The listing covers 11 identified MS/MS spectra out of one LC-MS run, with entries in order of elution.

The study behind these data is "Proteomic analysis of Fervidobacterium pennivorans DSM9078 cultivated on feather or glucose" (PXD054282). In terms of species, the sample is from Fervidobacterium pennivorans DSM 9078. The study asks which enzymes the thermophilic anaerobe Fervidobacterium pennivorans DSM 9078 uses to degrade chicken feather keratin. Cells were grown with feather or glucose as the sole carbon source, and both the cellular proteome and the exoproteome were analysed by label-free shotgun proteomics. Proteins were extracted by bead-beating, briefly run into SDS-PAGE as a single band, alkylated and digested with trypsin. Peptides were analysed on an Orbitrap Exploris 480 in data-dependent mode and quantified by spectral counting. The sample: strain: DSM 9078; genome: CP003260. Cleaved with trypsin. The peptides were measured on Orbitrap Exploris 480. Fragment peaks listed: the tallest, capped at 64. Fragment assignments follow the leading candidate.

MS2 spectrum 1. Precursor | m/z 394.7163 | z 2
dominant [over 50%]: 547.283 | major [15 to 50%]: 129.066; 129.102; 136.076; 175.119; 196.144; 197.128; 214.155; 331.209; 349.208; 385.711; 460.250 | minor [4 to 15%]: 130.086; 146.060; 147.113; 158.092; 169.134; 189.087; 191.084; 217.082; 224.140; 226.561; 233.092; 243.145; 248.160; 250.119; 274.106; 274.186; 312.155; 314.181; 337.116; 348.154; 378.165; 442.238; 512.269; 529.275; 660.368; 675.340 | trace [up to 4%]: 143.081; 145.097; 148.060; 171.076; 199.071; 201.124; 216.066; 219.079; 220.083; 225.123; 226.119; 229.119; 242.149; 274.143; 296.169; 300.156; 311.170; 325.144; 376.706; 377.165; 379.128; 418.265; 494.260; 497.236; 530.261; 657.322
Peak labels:
- 175.119: y1
- 274.186: y2
- 331.209: y3
- 460.250: y4
- 547.283: y5
- 274.143: y5++
- 660.368: y6
- 242.149: b2
- 158.092: y1-NH3
- 314.181: y3-NH3
- 442.238: y4-H2O
- 529.275: y5-H2O
- 530.261: y5-NH3
- 224.140: b2-H2O
- 225.123: b2-NH3
- 311.170: b3-H2O
- 312.155: b3-NH3
- 497.236: b5-H2O
- 214.155: a2
- 385.711: p-H2O++
- 189.087: internal SE-CO
- 199.071: internal SE-H2O
- 201.124: internal IS
- 217.082: internal SE
Putative peptide: QISEGVR, probability 0.99
Modifications: none
Molecular formula: C32H57N11O12
Cleavages seen: 6 of 6
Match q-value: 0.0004
Order not shown by the fragments: none

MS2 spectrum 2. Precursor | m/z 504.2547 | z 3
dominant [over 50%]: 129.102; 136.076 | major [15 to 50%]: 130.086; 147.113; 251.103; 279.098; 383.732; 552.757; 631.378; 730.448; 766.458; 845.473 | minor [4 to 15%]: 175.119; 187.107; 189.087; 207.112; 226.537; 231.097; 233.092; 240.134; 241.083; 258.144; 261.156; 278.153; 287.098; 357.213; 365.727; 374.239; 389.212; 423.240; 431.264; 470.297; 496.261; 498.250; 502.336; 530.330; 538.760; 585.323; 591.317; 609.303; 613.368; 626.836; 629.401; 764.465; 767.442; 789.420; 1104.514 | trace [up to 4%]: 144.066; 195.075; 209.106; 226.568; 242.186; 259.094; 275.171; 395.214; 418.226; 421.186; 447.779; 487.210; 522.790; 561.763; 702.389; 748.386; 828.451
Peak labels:
- 147.113: y1
- 522.790: y8++
- 591.317: y9++
- 626.836: y10++
- 418.226: y10+++
- 259.094: b2
- 561.763: b9++
- 129.102: y1-H2O
- 130.086: y1-NH3
- 258.144: y2-H2O
- 241.083: b2-H2O
- 1104.514: b9-H2O
- 552.757: b9-H2O++
- 609.303: b10-H2O++
- 231.097: a2
- 498.250: p-H2O+++
Putative peptide: EEAHQIREEIEK, probability 0.90
Modifications: none
Molecular formula: C63H103N19O24
Cleavages seen: 5 of 11
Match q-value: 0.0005
Order not shown by the fragments: Q5-E9, I10-E11
Likely interfering peptide: YDVEKINK [z=2] - y2 261.156, b2 279.098, y3 374.239, y4 502.336, y5 631.378, y6 730.448, b6 748.386, y7 845.473

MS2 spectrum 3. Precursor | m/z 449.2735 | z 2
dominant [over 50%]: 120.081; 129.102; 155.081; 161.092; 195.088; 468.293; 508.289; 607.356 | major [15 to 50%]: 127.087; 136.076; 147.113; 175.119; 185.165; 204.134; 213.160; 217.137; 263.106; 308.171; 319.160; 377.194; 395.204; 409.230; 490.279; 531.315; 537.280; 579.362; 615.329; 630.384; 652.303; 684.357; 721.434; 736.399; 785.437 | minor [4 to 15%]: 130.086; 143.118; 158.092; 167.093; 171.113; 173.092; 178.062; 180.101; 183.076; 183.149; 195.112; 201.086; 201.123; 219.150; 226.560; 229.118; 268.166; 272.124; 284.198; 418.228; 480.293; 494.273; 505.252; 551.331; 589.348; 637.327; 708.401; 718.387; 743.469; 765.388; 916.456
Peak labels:
- 147.113: y1
- 204.134: y2
- 319.160: y3
- 418.228: y4
- 531.315: y5
- 630.384: y6
- 743.469: y7
- 155.081: b2
- 268.166: b3
- 129.102: y1-H2O
- 130.086: y1-NH3
- 127.087: a2
Putative peptide: GPIVIVDGK, probability 0.90
Modifications: none
Molecular formula: C41H72N10O12
Cleavages seen: 7 of 8
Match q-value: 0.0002
Order not shown by the fragments: G1-P2
Likely interfering peptide: LGIM(ox)PPVR [z=2] - b2 171.113, y1 175.119, b3 284.198, y4 468.293, y5 615.329, y7 785.437

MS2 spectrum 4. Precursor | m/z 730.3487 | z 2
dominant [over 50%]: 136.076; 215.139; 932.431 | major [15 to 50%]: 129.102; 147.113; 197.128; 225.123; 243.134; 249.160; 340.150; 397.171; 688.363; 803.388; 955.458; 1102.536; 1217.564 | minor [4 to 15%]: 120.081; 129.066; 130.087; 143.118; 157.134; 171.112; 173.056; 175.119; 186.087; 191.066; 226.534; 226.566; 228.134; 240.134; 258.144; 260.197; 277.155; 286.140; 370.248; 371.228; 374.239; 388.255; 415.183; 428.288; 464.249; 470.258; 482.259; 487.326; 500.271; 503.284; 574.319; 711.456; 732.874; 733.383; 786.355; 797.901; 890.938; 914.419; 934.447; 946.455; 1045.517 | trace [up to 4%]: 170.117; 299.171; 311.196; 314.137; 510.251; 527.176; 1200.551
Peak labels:
- 147.113: y1
- 260.197: y2
- 388.255: y3
- 503.284: y4
- 574.319: y5
- 688.363: y6
- 803.388: y7
- 932.431: y8
- 1045.517: y9
- 1102.536: y10
- 1217.564: y11
- 243.134: b2
- 415.183: b4
- 129.102: y1-H2O
- 130.087: y1-NH3
- 371.228: y3-NH3
- 786.355: y7-NH3
- 914.419: y8-H2O
- 225.123: b2-H2O
- 340.150: b3-H2O
- 397.171: b4-H2O
- 510.251: b5-H2O
- 215.139: a2
- 143.118: internal GL-CO
- 171.112: internal GL
- 173.056: internal DG
- 186.087: internal NA
- 286.140: internal IDG
Putative peptide: EIDGLEDNADQLK, probability 0.99
Modifications: none
Molecular formula: C60H98N16O26
Cleavages seen: 11 of 12
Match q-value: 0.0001
Order not shown by the fragments: E1-I2

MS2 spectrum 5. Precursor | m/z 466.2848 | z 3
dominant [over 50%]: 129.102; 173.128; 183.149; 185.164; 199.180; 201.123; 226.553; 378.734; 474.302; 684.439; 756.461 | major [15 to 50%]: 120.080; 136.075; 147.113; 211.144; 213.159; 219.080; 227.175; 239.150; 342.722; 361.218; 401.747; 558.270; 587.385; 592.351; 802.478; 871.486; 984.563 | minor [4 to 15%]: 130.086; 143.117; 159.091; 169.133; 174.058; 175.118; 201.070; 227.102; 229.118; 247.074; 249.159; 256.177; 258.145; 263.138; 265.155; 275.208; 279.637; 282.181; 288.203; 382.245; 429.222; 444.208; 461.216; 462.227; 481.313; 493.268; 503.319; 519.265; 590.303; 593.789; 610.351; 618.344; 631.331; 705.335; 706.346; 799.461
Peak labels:
- 147.113: y1
- 503.319: y4
- 756.461: y7
- 378.734: y7++
- 871.486: y8
- 984.563: y9
- 213.159: b2
- 129.102: y1-H2O
- 130.086: y1-NH3
- 258.145: y2-H2O
- 282.181: b3-H2O
- 185.164: a2
- 382.245: internal PGVK
- 481.313: internal PGVKV
- 610.351: internal PGVKVE
Putative peptide: IVSILDPGVKVEK, probability 0.99
Modifications: none
Molecular formula: C64H113N15O19
Cleavages seen: 6 of 12
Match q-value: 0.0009
Order not shown by the fragments: I1-V2, S3-I4, P7-V9, K10-E12
Likely interfering peptide: MDPILSVR [z=2] - y1 175.118, b2 247.074, y3 361.218, y4 474.302, y5 587.385, y6 684.439, y7 799.461

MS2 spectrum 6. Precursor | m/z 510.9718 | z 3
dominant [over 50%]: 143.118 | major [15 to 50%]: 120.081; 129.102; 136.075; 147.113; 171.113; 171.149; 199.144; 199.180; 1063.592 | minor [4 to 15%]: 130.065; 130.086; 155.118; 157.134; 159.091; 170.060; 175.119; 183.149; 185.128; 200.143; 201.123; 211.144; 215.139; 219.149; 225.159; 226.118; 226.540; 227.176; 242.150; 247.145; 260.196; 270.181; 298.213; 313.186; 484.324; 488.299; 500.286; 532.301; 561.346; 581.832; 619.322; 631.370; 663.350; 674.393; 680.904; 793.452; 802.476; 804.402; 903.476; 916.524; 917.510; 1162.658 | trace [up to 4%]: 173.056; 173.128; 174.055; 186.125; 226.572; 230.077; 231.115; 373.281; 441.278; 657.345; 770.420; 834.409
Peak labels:
- 147.113: y1
- 260.196: y2
- 373.281: y3
- 674.393: y5
- 802.476: y6
- 916.524: y7
- 1063.592: y8
- 532.301: y8++
- 1162.658: y9
- 581.832: y9++
- 631.370: y10++
- 680.904: y11++
- 171.113: b2
- 270.181: b3
- 129.102: y1-H2O
- 130.086: y1-NH3
- 143.118: a2
- 171.149: internal VV-CO
- 199.144: internal VV
- 199.180: internal LI-CO
- 219.149: internal VF-CO
- 227.176: internal LI
- 247.145: internal VF
- 298.213: internal VVV
- 120.081: Imm-F
- 159.091: Imm-W
Putative peptide: GIVVVFNKWDLIK, probability 0.99
Modifications: none
Molecular formula: C75H119N17O17
Cleavages seen: 10 of 12
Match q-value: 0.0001
Order not shown by the fragments: G1-I2, W9-D10

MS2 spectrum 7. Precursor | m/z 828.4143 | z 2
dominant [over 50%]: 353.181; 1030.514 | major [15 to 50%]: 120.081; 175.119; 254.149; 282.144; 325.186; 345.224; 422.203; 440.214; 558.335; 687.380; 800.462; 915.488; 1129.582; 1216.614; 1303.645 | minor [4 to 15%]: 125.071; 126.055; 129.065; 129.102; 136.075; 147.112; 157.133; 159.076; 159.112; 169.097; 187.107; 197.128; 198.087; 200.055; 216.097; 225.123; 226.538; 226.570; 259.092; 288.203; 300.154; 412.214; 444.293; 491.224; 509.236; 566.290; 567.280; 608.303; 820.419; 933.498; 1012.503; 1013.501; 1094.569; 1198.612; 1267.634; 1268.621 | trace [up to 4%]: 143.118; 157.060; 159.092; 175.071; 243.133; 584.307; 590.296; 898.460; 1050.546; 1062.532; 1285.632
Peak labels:
- 175.119: y1
- 288.203: y2
- 345.224: y3
- 444.293: y4
- 558.335: y5
- 687.380: y6
- 800.462: y7
- 915.488: y8
- 1030.514: y9
- 1129.582: y10
- 1216.614: y11
- 1303.645: y12
- 225.123: b2
- 282.144: b3
- 353.181: b4
- 440.214: b5
- 898.460: y8-NH3
- 1012.503: y9-H2O
- 1198.612: y11-H2O
- 1285.632: y12-H2O
- 422.203: b5-H2O
- 509.236: b6-H2O
- 608.303: b7-H2O
- 197.128: a2
- 254.149: a3
- 325.186: a4
- 129.065: internal GA
- 157.060: internal SS-H2O
- 159.076: internal AS
- 159.112: internal SV-CO
- 169.097: internal SV-H2O
- 175.071: internal SS
- 187.107: internal SV
- 198.087: internal GAS-H2O
- 216.097: internal GAS
- 243.133: internal LE
Putative peptide: (pyro)-QLGASSVDDLENVGLR, probability 0.99
Modifications: cyclisation to pyroglutamate on the N-terminus
Molecular formula: C69H114N20O27
Cleavages seen: 14 of 15
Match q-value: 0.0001
Order not shown by the fragments: Q1-L2

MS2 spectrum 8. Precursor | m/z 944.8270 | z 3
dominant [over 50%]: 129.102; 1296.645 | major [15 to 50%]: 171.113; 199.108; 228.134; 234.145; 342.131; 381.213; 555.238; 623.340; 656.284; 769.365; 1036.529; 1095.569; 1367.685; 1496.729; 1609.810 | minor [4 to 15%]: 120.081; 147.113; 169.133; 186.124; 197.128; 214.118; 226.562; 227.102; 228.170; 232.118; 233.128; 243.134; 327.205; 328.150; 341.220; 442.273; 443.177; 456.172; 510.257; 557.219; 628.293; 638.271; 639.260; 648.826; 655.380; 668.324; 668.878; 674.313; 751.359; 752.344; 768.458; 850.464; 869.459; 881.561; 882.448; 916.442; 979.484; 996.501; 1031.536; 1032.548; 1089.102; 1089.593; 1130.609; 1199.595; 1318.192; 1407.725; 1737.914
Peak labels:
- 147.113: y1
- 234.145: y2
- 381.213: y3
- 510.257: y4
- 623.340: y5
- 850.464: y7
- 1036.529: y9
- 1199.595: y10
- 1296.645: y11
- 648.826: y11++
- 1367.685: y12
- 1496.729: y13
- 1609.810: y14
- 1737.914: y15
- 869.459: y15++
- 1032.548: y18++
- 1089.102: y19++
- 199.108: b2
- 328.150: b3
- 443.177: b4
- 557.219: b5
- 656.284: b6
- 769.365: b7
- 882.448: b8
- 996.501: b9
- 1095.569: b10
- 668.878: b12++
- 129.102: y1-H2O
- 638.271: b6-H2O
- 639.260: b6-NH3
- 751.359: b7-H2O
- 752.344: b7-NH3
- 979.484: b9-NH3
- 171.113: a2
- 628.293: a6
- 186.124: internal NV-CO
- 214.118: internal NV
- 227.102: internal PE
- 228.134: internal IN
- 228.170: internal VK
- 243.134: internal LE
- 327.205: internal NVI
- 341.220: internal IIN
- 342.131: internal PED
- 456.172: internal PEDN
- 555.238: internal PEDNV
- 668.324: internal PEDNVI
- 674.313: internal PYGENI
- 120.081: Imm-F
Putative peptide: TPEDNVIINVKLEAPYGENILEFSK, probability 0.99
Modifications: none
Molecular formula: C128H202N30O42
Cleavages seen: 21 of 24
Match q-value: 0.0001
Order not shown by the fragments: T1-P2, G17-E18, N19-I20

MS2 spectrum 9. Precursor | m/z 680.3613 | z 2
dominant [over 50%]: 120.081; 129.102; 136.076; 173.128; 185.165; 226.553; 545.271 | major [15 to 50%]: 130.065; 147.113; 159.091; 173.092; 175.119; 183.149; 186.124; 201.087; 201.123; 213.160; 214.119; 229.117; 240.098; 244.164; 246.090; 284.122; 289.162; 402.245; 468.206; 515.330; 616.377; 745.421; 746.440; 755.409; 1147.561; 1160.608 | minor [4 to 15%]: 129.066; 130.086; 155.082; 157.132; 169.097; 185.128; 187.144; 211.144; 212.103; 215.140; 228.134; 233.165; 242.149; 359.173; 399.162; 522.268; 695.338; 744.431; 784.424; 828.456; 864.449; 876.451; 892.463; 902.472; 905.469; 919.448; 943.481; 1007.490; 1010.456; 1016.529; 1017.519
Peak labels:
- 147.113: y1
- 545.271: y4
- 755.409: y6
- 902.472: y7
- 1016.529: y8
- 1147.561: y9
- 213.160: b2
- 129.102: y1-H2O
- 130.086: y1-NH3
- 185.165: a2
- 359.173: internal IMN
- 120.081: Imm-F
- 159.091: Imm-W
Putative peptide: VIMNFPIPWDK, probability 0.99
Modifications: none
Molecular formula: C66H98N14O15S
Cleavages seen: 6 of 10
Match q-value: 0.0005
Order not shown by the fragments: V1-I2, P6-I7, P8-D10

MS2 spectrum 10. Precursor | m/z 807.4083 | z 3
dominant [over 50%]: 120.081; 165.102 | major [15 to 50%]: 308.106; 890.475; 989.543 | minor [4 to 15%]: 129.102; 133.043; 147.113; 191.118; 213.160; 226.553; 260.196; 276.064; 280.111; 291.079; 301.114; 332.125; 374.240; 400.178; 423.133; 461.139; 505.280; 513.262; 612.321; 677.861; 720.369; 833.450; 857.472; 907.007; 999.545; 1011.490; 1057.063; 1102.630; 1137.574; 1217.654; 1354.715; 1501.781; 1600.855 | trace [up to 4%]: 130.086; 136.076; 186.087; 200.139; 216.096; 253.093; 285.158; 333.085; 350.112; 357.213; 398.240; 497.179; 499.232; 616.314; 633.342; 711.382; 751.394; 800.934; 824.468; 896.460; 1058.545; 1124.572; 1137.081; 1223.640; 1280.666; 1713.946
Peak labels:
- 147.113: y1
- 260.196: y2
- 374.240: y3
- 505.280: y4
- 633.342: y5
- 720.369: y6
- 833.450: y7
- 890.475: y8
- 989.543: y9
- 1102.630: y10
- 1217.654: y11
- 1354.715: y12
- 677.861: y12++
- 1501.781: y13
- 751.394: y13++
- 1600.855: y14
- 800.934: y14++
- 1713.946: y15
- 857.472: y15++
- 907.007: y16++
- 999.545: y18++
- 1057.063: y19++
- 1137.081: y20++
- 308.106: b2
- 423.133: b3
- 129.102: y1-H2O
- 130.086: y1-NH3
- 357.213: y3-NH3
- 616.314: y5-NH3
- 280.111: a2
- 186.087: internal GQ
- 213.160: internal VL
- 216.096: internal SQ
- 253.093: internal HD
- 276.064: internal C(cam)D
- 285.158: internal GQV
- 301.114: internal DGQ
- 333.085: internal C(cam)DG
- 398.240: internal GQVL
- 499.232: internal VFHD
- 120.081: Imm-F
- 133.043: Imm-C(cam)
- 1137.574: y20++ iso1
Putative peptide: FC(cam)DGQVLVFHDIVGLSQMNLK, probability 0.99
Modifications: carbamidomethylation on C2
Molecular formula: C108H170N28O31S2
Cleavages seen: 19 of 20
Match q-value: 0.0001
Order not shown by the fragments: G4-Q5

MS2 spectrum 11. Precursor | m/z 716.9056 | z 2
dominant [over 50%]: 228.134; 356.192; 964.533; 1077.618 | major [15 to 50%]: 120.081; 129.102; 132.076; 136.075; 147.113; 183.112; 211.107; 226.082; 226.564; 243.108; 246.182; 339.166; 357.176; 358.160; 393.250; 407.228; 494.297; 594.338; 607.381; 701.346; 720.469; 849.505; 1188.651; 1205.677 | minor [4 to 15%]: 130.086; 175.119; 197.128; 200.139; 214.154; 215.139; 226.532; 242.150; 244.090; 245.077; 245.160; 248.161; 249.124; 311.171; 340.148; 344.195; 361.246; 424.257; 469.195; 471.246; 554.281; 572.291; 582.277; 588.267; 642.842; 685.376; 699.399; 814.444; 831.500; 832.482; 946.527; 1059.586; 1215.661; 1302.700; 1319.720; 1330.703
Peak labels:
- 147.113: y1
- 246.182: y2
- 393.250: y3
- 494.297: y4
- 607.381: y5
- 720.469: y6
- 849.505: y7
- 964.533: y8
- 1077.618: y9
- 1205.677: y10
- 1319.720: y11
- 228.134: b2
- 356.192: b3
- 129.102: y1-H2O
- 130.086: y1-NH3
- 831.500: y7-H2O
- 832.482: y7-NH3
- 946.527: y8-H2O
- 1188.651: y10-NH3
- 594.338: y10-H2O++
- 1302.700: y11-NH3
- 211.107: b2-NH3
- 339.166: b3-NH3
- 200.139: a2
- 197.128: internal LT-H2O
- 214.154: internal QL-CO
- 215.139: internal LT
- 242.150: internal QL
- 243.108: internal NQ
- 245.077: internal DE
- 249.124: internal TF
- 340.148: internal LDE-H2O
- 357.176: internal QLD
- 358.160: internal LDE
- 471.246: internal LDEI
- 120.081: Imm-F
Putative peptide: INQLDEILTFVK, probability 0.99
Modifications: none
Molecular formula: C66H109N15O20
Cleavages seen: 11 of 11
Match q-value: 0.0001
Order not shown by the fragments: none